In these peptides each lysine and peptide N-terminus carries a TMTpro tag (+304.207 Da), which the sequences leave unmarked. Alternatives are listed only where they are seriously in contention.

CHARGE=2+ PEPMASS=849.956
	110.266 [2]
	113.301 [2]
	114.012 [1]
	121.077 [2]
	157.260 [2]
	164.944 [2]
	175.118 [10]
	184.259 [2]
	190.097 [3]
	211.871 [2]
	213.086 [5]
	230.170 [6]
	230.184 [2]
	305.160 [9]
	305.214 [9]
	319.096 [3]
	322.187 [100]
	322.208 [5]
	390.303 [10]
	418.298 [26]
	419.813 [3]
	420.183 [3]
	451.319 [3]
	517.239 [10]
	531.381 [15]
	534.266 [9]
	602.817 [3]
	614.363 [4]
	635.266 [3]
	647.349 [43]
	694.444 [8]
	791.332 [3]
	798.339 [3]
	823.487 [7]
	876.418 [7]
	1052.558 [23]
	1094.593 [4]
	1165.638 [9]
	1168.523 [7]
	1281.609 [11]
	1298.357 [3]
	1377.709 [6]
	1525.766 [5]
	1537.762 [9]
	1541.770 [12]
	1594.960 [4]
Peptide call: LLYEGGDIPDFR (confidence 0.99)
Modifications: only the fixed ones; Elemental formula: C72[13C]7H120N16[15N]2O23; Calculated mass: 1697.8949 Da; Explained intensity: 78%; Precursor neutral mass: 1697.897 Da; Order not fixed by the main ion series: G5-D7, P9-D10
Ions assigned: {"322.187": "y2", "647.349": "y5", "418.298": "b1", "1052.558": "b7", "531.381": "b2", "1281.609": "y11", "390.303": "a1", "175.118": "y1", "517.239": "y4-NH3", "305.160": "y2-NH3", "1165.638": "b8", "305.214": "intact tag", "534.266": "y4", "694.444": "b3", "1168.523": "y10", "876.418": "y8", "823.487": "b4", "1377.709": "b10", "213.086": "PD internal", "420.183": "y3-NH3"}

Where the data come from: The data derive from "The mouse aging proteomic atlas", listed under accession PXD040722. Sample origin: Mus musculus. Experimental condition: strain: C57BL/6J; genotype: wild type; mixed in run: ages 6, 15, 24 and 30 months. Peptides were generated by digestion with trypsin. Instrument of acquisition: Orbitrap Fusion Lumos.